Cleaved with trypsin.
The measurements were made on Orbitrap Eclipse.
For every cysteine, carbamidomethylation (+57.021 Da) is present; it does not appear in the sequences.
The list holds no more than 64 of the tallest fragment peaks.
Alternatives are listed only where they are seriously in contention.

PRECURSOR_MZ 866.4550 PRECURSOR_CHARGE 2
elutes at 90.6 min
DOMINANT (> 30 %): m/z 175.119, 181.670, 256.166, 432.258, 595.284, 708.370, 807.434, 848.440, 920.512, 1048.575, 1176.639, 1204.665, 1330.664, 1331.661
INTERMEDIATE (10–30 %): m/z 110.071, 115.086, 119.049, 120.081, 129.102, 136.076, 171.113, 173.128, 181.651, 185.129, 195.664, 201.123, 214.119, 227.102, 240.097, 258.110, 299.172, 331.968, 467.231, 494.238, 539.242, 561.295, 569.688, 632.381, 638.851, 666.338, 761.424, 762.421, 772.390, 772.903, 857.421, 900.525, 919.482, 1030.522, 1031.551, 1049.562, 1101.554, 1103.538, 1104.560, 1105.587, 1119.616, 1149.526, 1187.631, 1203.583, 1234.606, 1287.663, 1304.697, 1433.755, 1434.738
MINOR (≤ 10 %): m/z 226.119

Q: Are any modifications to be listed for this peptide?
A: No, nothing to report.

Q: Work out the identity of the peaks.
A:
y1 +R: 175.119
y4 +GFD: 494.238
y5 +T: 595.284
y6 +L: 708.370
y7 +V: 807.434
y8 +L: 920.512
y9 +Q: 1048.575
y10 +A: 1119.616
y11 +G: 1176.639
y12 +Q: 1304.697
y13 +E: 1433.755
b2 +VA: 171.113
b3 +Q: 299.172
y9-17: 1031.551
y12-17: 1287.663
y14-18(2+): 772.390
b5-17: 539.242
QE-18 internal: 240.097
QE internal: 258.110
F immonium: 120.081

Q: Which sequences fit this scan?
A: VAQEQGAQLVLTGFDR
Probability: 99%

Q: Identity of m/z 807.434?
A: Peak at m/z 807.434, assigned y7: the last 7 residues (VLTGFDR), charge 1+.

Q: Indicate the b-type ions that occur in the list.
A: b2 and b3.